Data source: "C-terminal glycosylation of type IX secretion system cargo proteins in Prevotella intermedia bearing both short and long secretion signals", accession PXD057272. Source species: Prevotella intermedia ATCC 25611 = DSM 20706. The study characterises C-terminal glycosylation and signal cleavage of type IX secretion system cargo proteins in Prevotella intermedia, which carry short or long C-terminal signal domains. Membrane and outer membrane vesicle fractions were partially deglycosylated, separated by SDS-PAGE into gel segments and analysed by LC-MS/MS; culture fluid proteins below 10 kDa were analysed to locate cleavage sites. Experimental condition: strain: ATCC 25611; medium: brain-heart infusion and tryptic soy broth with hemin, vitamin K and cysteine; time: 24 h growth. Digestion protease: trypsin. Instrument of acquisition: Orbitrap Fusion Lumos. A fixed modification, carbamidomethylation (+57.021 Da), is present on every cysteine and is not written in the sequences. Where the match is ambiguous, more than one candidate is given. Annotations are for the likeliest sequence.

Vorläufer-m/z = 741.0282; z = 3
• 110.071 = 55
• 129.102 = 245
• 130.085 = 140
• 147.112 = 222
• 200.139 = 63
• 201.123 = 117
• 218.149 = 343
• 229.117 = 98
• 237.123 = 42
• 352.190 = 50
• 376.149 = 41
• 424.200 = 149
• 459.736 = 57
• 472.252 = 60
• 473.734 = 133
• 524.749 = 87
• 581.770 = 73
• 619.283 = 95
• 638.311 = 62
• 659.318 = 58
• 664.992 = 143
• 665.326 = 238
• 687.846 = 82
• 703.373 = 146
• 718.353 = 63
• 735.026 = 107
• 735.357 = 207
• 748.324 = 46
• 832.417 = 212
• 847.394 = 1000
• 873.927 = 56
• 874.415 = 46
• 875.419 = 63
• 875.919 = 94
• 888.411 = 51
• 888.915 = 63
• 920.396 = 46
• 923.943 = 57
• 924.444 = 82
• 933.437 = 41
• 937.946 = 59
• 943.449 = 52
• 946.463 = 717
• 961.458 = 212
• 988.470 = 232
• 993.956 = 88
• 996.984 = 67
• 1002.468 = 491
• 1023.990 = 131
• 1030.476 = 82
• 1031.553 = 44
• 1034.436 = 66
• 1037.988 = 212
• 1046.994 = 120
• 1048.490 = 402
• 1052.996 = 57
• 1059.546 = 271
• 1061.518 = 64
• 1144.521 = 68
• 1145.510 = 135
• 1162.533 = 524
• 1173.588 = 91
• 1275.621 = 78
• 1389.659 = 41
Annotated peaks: y1-H2O (129.10) | y1-NH3 (130.09) | y1 (147.11) | y2-H2O (200.14) | a2 (201.12) | y2 (218.15) | b2 (229.12) | y6 2+ (352.19) | internal-PYD (376.15) | b7 2+ (424.20) | b4 (472.25) | b8 2+ (473.73) | y9 2+ (524.75) | y10 2+ (581.77) | y11 2+ (638.31) | y17 3+ (664.99) | y17 3+ isotope (665.33) | y12 2+ (687.85) | y6 (703.37) | prec-H2O 3+ (735.03) | prec-NH3 3+ (735.36) | y7 (832.42) | b7 (847.39) | y15 2+ (875.42) | y15 2+ isotope (875.92) | b16 2+ (937.95) | y8-H2O (943.45) | b8 (946.46) | y8 (961.46) | y17-NH3 2+ (988.47) | b17-NH3 2+ (993.96) | y17 2+ (996.98) | b17 2+ (1002.47) | y9-H2O (1030.48) | a9 (1031.55) | b18 2+ (1037.99) | y9 (1048.49) | y18-NH3 2+ (1053.00) | b9 (1059.55) | y10-H2O (1144.52) | y10-NH3 (1145.51) | y10 (1162.53) | b10 (1173.59) | y11 (1275.62) | b12 (1389.66)
Proposed sequence: VESRPYDVLNSEEAREEAK
Match confidence: 99%
Calculated mass: 2220.0659 Da
Precursor error: -1.4 ppm
Backbone bonds with an ion: 12 of 18
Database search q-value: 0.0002
Precursor neutral mass: 2220.063 Da
Specificity: one end was not made by the enzyme
Residues the ladder does not order: V1-E2, S3-R4, P5-D7, A14-E16